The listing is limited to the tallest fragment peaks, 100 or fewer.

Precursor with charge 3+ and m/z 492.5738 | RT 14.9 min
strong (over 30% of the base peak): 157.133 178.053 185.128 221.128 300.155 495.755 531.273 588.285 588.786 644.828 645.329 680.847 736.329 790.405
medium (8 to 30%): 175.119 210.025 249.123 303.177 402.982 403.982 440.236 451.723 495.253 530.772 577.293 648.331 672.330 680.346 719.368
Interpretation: GELMAAQAEQDRR with an M+1 precursor (50%); anything else (50%)
Marked peaks:
  175.12 y1 +R
  451.72 y7 2+
  588.29 y10 2+ +MAA
  644.83 y11 2+ +L
  300.16 b3 +GEL
  588.79 y10 2+ M+1
  645.33 y11 2+ M+1

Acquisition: Proteins were proteolysed with trypsin. Instrument used: Orbitrap Astral.